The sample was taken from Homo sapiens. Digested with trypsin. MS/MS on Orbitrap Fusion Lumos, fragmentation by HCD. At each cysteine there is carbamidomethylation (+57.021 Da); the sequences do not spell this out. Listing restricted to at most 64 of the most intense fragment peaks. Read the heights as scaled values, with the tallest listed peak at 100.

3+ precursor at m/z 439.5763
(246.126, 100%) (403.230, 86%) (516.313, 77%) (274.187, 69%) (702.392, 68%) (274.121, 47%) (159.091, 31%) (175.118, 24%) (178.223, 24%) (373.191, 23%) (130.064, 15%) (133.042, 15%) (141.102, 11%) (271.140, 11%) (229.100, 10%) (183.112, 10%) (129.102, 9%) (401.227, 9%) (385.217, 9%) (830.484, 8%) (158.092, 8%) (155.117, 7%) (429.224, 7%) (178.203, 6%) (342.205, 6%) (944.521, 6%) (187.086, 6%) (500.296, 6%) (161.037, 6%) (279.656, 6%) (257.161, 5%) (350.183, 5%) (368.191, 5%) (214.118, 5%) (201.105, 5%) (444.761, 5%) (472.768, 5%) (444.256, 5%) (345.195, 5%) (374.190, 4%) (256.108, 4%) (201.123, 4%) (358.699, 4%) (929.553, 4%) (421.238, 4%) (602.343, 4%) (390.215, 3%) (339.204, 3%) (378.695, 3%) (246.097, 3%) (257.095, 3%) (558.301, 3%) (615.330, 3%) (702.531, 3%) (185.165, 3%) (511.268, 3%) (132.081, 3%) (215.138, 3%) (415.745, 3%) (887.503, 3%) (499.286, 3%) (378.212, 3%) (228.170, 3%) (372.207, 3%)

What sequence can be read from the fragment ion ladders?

At charge 3+, a precursor m/z of 439.5763 gives a neutral mass of 1315.707 Da.

y series read C-terminus first; origin at water plus a proton (19.018):
y1 175.118: +156.100 = R
y2 274.187: +99.069 = V
y3 403.230: +129.043 = E
y4 516.313: +113.083 = L/I
y5 702.392: +186.079 = W
y? 944.521: +242.129 = a gap that may be E + L/I, or K + N (this step gives no order)
Last y -> MH+ (whole peptide): 372.19 = residues not identified by this step

b fragments, read from the N-terminus, starting with one proton (1.007):
b2 274.121: +273.114 = a gap that may be C(+57.02) + L/I, or S + W (this step gives no order)
b3 373.191: +99.070 = V
b? 615.330: +242.139 = a gap that may be E + L/I, or K + N (this step gives no order)

These singly charged ions give only part of the sequence: (273.114 Da)V(242.139 Da)WLEVR. L stands for leucine or isoleucine, which have the same mass.

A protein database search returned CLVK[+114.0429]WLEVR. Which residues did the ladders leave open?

273.114: C[+57.0215]L, 273.115 by calculation
242.139: K[+114.0429], 242.138 by calculation
Peptide mass: 1315.707 Da (calculated).

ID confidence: 0.99
Peaks accounted for: 133.04 -> a1 | 158.09 -> y1-NH3 | 159.09 -> imm W | 175.12 -> y1 | 246.13 -> a2 | 256.11 -> b2-H2O | 257.16 -> y2-NH3 | 274.12 -> b2 | 274.19 -> y2 | 345.20 -> a3 | 373.19 -> b3 | 385.22 -> y3-H2O | 401.23 -> internal K[+114.0429]W-CO | 403.23 -> y3 | 429.22 -> internal K[+114.0429]W | 472.77 -> y6^2 | 499.29 -> y4-NH3 | 516.31 -> y4 | 615.33 -> b4 | 702.39 -> y5 | 944.52 -> y6